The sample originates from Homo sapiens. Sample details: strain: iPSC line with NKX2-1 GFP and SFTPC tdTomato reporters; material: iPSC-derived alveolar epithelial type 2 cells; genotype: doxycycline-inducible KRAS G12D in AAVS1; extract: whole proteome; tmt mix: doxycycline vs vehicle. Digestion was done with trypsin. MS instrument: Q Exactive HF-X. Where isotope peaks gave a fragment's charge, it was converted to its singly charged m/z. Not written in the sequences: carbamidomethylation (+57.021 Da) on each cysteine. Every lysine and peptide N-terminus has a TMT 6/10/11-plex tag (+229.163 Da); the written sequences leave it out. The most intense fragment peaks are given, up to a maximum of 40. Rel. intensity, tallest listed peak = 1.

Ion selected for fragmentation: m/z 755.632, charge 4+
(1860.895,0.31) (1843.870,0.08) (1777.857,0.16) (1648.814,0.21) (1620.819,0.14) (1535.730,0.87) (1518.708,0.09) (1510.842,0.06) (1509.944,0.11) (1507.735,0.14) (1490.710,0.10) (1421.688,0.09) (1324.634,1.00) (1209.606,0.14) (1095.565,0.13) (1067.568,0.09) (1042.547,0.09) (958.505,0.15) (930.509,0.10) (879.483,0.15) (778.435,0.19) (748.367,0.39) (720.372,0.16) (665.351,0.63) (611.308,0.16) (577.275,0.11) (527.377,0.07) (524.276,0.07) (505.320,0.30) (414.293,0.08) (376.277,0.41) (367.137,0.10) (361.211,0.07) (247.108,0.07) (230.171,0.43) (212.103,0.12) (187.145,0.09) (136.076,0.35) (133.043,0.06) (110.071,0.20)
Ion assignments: 1324.634 b9 | 1535.730 b11 | 665.351 y3 | 230.171 tag ion | 376.277 y1 | 748.367 b4 | 136.076 immonium Y | 1860.895 b14-H2O | 505.320 y2 | 1648.814 b12 | 110.071 immonium H | 778.435 y4 | 1777.857 b13 | 611.308 b3 | 720.372 a4 | 958.505 b6 | 879.483 y5 | 1209.606 b8 | 1620.819 a12 | 1507.735 a11 | 1095.565 b7 | 212.103 PN internal | 577.275 PLHND internal | 367.137 HND internal | 930.509 a6 | 1518.708 b11-NH3 | 1067.568 a7 | 1042.547 y6 | 1421.688 b10 | 361.211 b1 | 524.276 b2 | 133.043 immonium C(cam)
Assignment: MYSHPLHNDPNLETVYTLCEK
Confidence: firm
Mods: only the fixed ones
Backbone bonds with an ion: 18 of 20
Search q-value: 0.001
Source protein: Exosome RNA helicase MTR4 (MTREX, P42285)
Protein positions: 804-824
Species: Homo sapiens
Observed mass: 3018.499 Da
Order not fixed by the main ion series: P5-L6, T14-V15